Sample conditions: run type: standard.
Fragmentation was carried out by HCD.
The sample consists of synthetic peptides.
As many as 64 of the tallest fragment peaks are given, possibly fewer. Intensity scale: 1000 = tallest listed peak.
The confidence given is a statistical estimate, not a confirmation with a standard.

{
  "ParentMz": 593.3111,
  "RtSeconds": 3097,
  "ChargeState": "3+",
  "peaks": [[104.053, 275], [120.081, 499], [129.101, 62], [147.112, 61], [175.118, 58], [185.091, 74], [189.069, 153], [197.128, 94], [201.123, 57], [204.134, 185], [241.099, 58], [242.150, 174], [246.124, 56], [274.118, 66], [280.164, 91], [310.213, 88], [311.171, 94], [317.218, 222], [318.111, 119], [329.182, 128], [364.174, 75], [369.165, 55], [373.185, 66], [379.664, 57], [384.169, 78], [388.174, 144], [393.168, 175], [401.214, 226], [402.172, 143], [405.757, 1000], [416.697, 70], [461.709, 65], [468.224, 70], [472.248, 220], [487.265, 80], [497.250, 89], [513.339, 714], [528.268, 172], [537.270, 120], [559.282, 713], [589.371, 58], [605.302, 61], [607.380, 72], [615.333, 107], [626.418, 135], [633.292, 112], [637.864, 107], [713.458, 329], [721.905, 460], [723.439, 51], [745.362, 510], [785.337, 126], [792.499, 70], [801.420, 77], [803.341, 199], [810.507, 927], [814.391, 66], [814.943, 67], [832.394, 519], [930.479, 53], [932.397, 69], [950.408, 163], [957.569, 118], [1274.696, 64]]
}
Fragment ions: immonium M = 104.053, immonium F = 120.081, y1-H2O = 129.101, y1 = 147.112, internal-PS = 185.091, b2 = 189.069, internal-PV = 197.128, internal-SL = 201.123, y2 = 204.134, internal-LPV = 310.213, y3 = 317.218, b3 = 318.111, y8^2+ = 405.757, y5 = 513.339, internal-PSLPVL = 607.380, y6 = 626.418, y12-H2O^2+ = 637.864, y7 = 713.458, y14-H2O^2+ = 721.905, y8-H2O = 792.499, b8-H2O = 803.341, y8 = 810.507, y16-H2O^2+ = 814.943, b9-H2O = 950.408, y9 = 957.569, y12-H2O = 1274.696
Interpretation: MGEPAFTSFPSLPVLGK (firm)
Calculated mass: 1776.9120 Da
Precursor error: -0.3 ppm
Intensity explained: 55%
Residues the ladder does not order: M1-G2, P4-S8, P13-V14